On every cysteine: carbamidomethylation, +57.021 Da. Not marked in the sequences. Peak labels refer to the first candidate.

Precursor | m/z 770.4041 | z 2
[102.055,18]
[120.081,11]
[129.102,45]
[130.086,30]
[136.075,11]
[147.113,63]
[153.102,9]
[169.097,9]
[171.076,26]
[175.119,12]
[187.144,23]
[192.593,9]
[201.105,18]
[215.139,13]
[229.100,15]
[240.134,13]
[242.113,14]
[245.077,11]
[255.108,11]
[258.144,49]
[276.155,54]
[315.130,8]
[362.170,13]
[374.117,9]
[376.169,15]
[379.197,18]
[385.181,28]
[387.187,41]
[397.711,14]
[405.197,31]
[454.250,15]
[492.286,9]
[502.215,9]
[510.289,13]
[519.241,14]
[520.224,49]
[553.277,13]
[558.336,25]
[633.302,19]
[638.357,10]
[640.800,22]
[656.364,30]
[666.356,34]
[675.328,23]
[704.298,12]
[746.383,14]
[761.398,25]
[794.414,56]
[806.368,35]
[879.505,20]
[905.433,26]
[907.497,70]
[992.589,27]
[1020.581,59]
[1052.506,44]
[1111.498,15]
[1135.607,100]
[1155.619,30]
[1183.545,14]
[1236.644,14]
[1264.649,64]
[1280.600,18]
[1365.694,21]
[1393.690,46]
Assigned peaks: imm. E 102.055 | y1-H2O 129.102 | y1-NH3 130.086 | y1 147.113 | int(PA) 169.097 | int(DE) 245.077 | y2-H2O 258.144 | y2 276.155 | int(DEE) 374.117 | b3 385.181 | y3-H2O 387.187 | b7 2+ 397.711 | y3 405.197 | b8 2+ 454.250 | y4-H2O 502.215 | y4 520.224 | b5 553.277 | y5 633.302 | a6 638.357 | y11 2+ 656.364 | b6 666.356 | precursor-H2O 2+ 761.398 | b7 794.414 | a8 879.505 | b8 907.497 | a9 992.589 | b9 1020.581 | b10 1135.607 | y10 1155.619 | b11 1264.649 | a12 1365.694 | b12 1393.690
Putative IDs: {"(ac)-ADRPAIQLIDEEK": "99%"}
Calculated monoisotopic mass: 1538.7940 Da
Explained intensity: 67%
Cleavages seen: 10 of 12

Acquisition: For digestion, trypsin was used. Fragmentation = HCD.